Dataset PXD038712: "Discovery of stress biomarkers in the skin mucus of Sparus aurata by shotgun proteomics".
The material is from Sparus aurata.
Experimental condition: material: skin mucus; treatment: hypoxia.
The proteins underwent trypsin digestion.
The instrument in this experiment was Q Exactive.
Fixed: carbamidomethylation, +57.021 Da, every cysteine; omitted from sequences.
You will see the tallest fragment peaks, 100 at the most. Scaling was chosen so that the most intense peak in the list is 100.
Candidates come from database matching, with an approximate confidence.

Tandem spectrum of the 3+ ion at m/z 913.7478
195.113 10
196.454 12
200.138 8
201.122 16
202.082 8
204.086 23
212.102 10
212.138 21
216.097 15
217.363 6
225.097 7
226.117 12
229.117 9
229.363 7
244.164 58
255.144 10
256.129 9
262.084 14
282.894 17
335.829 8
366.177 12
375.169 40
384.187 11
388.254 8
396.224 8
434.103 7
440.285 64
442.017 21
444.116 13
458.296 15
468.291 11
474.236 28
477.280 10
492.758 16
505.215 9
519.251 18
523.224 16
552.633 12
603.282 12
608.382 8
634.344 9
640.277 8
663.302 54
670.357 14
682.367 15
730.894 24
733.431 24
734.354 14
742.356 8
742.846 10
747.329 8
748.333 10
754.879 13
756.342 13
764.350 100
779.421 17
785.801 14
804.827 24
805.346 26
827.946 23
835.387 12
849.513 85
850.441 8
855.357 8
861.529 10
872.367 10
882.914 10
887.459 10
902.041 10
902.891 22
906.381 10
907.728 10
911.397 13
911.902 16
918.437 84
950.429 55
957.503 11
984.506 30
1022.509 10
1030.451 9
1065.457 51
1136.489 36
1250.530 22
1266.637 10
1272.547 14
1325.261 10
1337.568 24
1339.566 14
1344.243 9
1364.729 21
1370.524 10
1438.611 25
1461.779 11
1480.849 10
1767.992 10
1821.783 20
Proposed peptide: SPHSNPQGIPASQTSNADWTGSSQER [0.99]
Modifications: none
Theoretical neutral mass: 2738.2281 Da
Error: -2.4 ppm
Cleavages seen: 13 of 25
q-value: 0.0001
From protein: RING-type E3 ubiquitin transferase (si:busm1-163l24.3, A0A671W2G1)
Location: 793-818
Species: Sparus aurata
Neutral mass: 2738.222 Da
Residues the ladder does not order: S1-N5, P6-Q7, P10-Q13, G21-S22, S23-R26
Peak assignments: y7 at 764.350; b9 at 918.437; y8 at 950.429; y6 at 663.302; y9 at 1065.457; y10 at 1136.489; b8 at 805.346; y13 at 1438.611; y12 at 1337.568; y17-NH3(2+) at 902.891; y11 at 1250.530; y17 at 1821.783; y4 at 519.251; b5 at 523.224; y17(2+) 13C at 911.902; y17(2+) at 911.397; internal-PASQ at 384.187; b7 at 748.333; b5-H2O at 505.215; b20-NH3(2+) at 1030.451; internal-PAS at 256.129; internal-PQGI at 396.224; y7-NH3 at 747.329